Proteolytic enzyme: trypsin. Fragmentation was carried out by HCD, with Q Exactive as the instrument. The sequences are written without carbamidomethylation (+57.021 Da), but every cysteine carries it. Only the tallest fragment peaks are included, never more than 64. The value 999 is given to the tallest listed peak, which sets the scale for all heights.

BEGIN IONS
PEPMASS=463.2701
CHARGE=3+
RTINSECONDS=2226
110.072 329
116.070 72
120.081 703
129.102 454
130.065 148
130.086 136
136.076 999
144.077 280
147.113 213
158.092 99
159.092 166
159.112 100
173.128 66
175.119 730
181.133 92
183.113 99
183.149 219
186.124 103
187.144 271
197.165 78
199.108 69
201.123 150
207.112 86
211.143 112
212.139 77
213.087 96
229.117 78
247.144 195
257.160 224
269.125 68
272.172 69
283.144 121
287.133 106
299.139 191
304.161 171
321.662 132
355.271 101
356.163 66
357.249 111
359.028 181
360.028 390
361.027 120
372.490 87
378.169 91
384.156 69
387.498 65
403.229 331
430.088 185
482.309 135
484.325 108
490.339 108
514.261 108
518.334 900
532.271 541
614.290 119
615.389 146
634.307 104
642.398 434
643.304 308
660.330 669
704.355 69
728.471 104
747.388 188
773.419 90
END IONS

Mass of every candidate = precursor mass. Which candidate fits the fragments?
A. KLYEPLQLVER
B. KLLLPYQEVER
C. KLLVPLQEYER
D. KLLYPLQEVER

D - KLLYPLQEVER. Ion types: b and y; matched: 3 for A, 7 for B, 3 for C and 10 for D.

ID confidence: 99%
Explained peaks:
  136.076 immonium Y
  158.092 y1-NH3
  175.119 y1
  183.149 int. PL-CO
  201.123 int. EV-CO
  211.143 int. PL
  229.117 int. EV
  287.133 y2-NH3
  304.161 y2
  321.662 y5-H2O^2
  355.271 b3
  403.229 y3
  490.339 a4
  514.261 y4-H2O
  518.334 b4
  532.271 y4
  615.389 b5
  643.304 y5-NH3
  660.330 y5
  728.471 b6
  773.419 y6